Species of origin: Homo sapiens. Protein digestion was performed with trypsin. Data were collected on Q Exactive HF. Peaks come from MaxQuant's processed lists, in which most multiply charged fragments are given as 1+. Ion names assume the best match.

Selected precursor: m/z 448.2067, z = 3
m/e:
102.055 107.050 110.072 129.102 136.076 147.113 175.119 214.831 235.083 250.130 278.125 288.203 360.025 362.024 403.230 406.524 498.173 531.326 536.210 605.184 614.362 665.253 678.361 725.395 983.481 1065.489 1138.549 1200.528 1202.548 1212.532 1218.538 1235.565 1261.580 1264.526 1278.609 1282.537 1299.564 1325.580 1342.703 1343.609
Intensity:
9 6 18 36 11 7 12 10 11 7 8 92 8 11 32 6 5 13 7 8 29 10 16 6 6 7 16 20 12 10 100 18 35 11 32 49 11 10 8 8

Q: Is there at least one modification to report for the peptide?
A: Yes, the peptide carries an acetaldehyde adduct on the N-terminus and oxidation on M6.

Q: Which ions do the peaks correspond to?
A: {"y1+ +R": 175.119, "y2+ +L": 288.203, "y3+ +D": 403.230, "y4+ +K": 531.326, "y5+ +M(+15.99)": 678.361, "y8+ +EEE": 1065.489, "y9+ +H": 1202.548, "b2+ +(+26.02)-NH": 278.125, "b4+ +EE": 536.210, "b5+ +E": 665.253, "y5-CH4SO+": 614.362, "y9-CH4SO+": 1138.549, "a2+": 250.130, "immonium E": 102.055, "immonium H": 110.072}

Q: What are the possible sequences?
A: (+26.02)-NHEEEM(+15.99)KDLR
Conf.: 0.90
Other candidates: none

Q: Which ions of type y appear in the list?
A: y1, y2, y3, y4, y5, y8 and y9.